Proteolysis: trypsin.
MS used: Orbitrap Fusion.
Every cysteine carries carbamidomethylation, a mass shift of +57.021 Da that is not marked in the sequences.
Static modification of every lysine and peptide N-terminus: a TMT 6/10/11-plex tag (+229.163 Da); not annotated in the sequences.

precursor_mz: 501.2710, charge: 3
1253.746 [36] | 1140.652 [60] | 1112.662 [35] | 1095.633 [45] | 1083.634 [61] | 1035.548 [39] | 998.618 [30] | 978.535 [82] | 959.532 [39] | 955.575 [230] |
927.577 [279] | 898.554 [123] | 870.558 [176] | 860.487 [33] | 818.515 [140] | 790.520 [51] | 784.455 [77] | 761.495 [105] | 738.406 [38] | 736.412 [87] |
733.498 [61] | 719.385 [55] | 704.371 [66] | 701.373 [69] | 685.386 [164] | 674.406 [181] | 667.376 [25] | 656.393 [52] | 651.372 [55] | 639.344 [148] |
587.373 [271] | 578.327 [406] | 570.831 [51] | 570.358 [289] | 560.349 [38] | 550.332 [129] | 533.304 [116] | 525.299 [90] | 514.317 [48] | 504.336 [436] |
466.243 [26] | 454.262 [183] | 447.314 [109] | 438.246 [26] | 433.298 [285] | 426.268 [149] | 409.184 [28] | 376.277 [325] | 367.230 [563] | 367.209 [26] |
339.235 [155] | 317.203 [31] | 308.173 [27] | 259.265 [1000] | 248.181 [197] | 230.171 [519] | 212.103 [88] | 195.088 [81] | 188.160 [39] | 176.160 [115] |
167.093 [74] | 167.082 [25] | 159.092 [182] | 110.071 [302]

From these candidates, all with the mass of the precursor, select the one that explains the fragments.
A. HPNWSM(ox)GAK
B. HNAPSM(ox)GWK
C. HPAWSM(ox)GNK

A: HPNWSM(ox)GAK.

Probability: 99%
Assignments:
m/z 376.277: y1
m/z 447.314: y2
m/z 504.336: y3
m/z 651.372: y4
m/z 738.406: y5
m/z 367.230: b1
m/z 578.327: b3
m/z 587.373: y4-CH4SO
m/z 674.406: y5-CH4SO
m/z 860.487: y6-CH4SO
m/z 339.235: a1
m/z 550.332: a3
m/z 110.071: Imm-H
m/z 159.092: Imm-W
m/z 230.171: intact tag
Probably mixed in: SHANIGTIGHVDHGK (4+, m/z 501.03): y2 433.298, b2 454.262, b3 525.299, y3 570.358, b4 639.344, y4 685.386, y5 784.455, y7 978.535